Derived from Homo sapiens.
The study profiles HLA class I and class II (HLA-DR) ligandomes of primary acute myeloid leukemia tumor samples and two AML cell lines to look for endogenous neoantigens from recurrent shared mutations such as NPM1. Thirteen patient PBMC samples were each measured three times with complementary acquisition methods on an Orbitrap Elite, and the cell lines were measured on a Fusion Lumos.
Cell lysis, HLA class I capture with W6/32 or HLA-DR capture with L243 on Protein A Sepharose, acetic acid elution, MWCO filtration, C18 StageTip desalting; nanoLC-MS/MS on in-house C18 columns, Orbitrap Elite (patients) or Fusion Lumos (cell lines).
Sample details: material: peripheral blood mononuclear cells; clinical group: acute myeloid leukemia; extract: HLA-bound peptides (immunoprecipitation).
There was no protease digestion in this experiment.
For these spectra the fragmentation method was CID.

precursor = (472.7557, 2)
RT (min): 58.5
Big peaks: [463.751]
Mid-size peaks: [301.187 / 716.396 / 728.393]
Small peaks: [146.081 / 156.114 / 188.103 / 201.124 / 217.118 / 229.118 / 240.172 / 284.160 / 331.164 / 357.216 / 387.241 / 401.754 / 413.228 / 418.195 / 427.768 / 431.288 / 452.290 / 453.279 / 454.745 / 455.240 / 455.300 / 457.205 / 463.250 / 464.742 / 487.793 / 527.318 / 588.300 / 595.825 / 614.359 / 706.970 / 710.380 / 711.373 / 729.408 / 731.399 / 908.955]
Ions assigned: 201.124 [a2], 217.118 [y2], 229.118 [b2], 331.164 [y3], 357.216 [b3], 413.228 [b8++], 418.195 [y4], 452.290 [b4-H2O], 453.279 [b4-NH3], 457.205 [y5-H2O], 463.751 [p-H2O++], 527.318 [b5], 588.300 [y6], 614.359 [b6], 710.380 [b7-H2O], 711.373 [b7-NH3], 716.396 [y7], 728.393 [b7]
First choice: DLKLGSNPT 99%
Calculated monoisotopic mass: 943.4975 Da; Share of listed intensity explained: 74%; Neutral mass: 943.497 Da